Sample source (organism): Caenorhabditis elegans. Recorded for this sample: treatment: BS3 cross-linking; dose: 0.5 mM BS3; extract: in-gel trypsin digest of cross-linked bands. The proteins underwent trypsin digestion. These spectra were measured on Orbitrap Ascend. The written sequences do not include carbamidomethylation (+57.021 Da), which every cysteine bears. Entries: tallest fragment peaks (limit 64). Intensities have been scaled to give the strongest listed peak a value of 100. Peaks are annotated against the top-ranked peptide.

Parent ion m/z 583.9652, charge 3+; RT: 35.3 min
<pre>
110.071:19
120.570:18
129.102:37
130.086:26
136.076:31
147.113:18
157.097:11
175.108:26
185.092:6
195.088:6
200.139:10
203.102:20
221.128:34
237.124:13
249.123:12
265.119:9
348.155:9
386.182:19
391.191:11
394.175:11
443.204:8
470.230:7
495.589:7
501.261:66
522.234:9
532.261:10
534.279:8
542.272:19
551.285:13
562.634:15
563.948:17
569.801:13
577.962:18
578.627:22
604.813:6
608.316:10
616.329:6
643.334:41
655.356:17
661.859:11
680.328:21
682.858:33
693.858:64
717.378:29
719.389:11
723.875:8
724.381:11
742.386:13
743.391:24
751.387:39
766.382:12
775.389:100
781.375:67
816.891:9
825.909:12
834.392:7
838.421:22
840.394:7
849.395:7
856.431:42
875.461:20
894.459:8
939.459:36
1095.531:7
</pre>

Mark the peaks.
147.113 = y1+ | 551.285 = y4+ | 680.328 = y5+ | 781.375 = y6+ | 391.191 = y6++ | 894.459 = y7+ | 1095.531 = y9+ | 604.813 = y10++ | 682.858 = y12++ | 751.387 = y13++ | 501.261 = y13+++ | 249.123 = b2+ | 386.182 = b3+ | 443.204 = b4+ | 542.272 = b5+ | 655.356 = b6+ | 742.386 = b7+ | 856.431 = b8+ | 129.102 = y1-H2O+ | 130.086 = y1-NH3+ | 616.329 = y5-CH4SO+ | 717.378 = y6-CH4SO+ | 719.389 = y13-CH4SO++ | 724.381 = b7-H2O+ | 838.421 = b8-H2O+ | 221.128 = a2+ | 562.634 = precursor-CH4SO+++ | 577.962 = precursor-H2O+++ | 110.071 = imm(H)

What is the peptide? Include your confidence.
TFHGVISNITEM(ox)KEK
Assignment confidence: 0.99